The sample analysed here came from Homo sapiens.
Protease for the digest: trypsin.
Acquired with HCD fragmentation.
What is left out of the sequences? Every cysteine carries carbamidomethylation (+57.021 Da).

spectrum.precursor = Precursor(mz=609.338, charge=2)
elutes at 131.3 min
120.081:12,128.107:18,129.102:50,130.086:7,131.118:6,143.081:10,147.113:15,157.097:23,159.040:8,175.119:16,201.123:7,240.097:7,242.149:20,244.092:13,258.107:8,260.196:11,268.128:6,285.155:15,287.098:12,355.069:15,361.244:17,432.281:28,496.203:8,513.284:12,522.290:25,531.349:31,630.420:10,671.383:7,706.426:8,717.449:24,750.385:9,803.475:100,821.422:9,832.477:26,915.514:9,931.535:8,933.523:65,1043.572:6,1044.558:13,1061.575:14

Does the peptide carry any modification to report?
Yes. What should be reported: carbamylation on the N-terminus.

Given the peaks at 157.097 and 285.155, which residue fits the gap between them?
Observed difference: 128.058. Matching residue: glutamine (Q). Residue mass: 128.059.

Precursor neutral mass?
Multiplying (m/z − 1.00728) by 2 gives a neutral mass of 1216.661 Da.

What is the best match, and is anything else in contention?
- [Carbamyl]-IQTDSVVATLK, high, 99%

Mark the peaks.
- a1, 129.102
- y1-NH3, 130.086
- y1, 147.113
- b1, 157.097
- y2, 260.196
- b2-NH3, 268.128
- b2, 285.155
- y3, 361.244
- y4, 432.281
- y10-H2O 2+, 522.290
- y5, 531.349
- y6, 630.420
- y7, 717.449
- y8, 832.477
- y9-H2O, 915.514
- y9, 933.523
- y10-H2O, 1043.572
- y10-NH3, 1044.558
- y10, 1061.575

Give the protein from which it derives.
Porphobilinogen deaminase (HMBS, P08397), residues 33 to 43.

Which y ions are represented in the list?
y1, y2, y3, y4, y5, y6, y7, y8, y9 and y10.

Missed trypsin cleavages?
Missed cleavages: none.

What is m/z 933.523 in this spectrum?
The annotation at m/z 933.523 is y9, which stands for the last 9 residues (TDSVVATLK), charge 1+.